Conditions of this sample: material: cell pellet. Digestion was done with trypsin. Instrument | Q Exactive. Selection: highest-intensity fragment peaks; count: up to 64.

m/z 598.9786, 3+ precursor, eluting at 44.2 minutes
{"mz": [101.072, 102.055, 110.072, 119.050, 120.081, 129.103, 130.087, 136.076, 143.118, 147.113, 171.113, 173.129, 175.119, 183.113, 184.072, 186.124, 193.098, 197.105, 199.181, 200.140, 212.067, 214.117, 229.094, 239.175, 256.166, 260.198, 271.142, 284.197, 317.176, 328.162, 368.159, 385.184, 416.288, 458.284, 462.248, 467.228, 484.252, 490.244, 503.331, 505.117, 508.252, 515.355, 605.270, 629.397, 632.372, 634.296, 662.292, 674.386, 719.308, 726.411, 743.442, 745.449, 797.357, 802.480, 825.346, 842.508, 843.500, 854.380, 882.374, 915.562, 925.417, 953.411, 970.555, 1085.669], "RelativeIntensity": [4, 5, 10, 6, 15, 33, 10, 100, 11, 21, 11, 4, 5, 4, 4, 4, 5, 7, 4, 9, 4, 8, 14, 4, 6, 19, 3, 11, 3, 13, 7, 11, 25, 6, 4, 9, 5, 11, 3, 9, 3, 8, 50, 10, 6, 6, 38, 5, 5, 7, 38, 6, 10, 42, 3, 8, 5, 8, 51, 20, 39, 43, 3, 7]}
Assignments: 147.113 y1 +K | 260.198 y2 +I | 416.288 y4 +GV | 515.355 y5 +V | 629.397 y6 +N | 743.442 y7 +N | 842.508 y8 +V | 970.555 y10 +GA | 490.244 b4 | 605.270 b5 +D | 662.292 b6 +G | 825.346 b7 +Y | 882.374 b8 +G | 953.411 b9 +A | 129.103 y1-H2O | 130.087 y1-NH3 | 726.411 y7-NH3 | 197.105 b2-NH3 | 462.248 a4 | 634.296 a6 | 797.357 a7 | 854.380 a8 | 925.417 a9 | 186.124 internal-VN-CO | 214.117 internal-VN | 229.094 internal-NN | 256.166 internal-VGV | 271.142 internal-NVG | 328.162 internal-VNN | 385.184 internal-NNVG | 102.055 imm. E | 120.081 imm. F | 136.076 imm. Y
Top hit: GRFEDGYGAVNNVGVIK
Reliability: near certain
Modified residues: none; Intensity explained: 73%; Bonds covered: 12 of 16; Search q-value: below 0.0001; Measured neutral mass: 1793.914 Da; Stretches of unproven order: G1-E4, G14-V15
Further peaks fit a co-eluting peptide: IGIIGLETVRK (2+, m/z 599.88): 171.113 b2 | 284.197 b3 | 503.331 y4 | 632.372 y5 | 802.480 y7 | 915.562 y8 | 1085.669 y10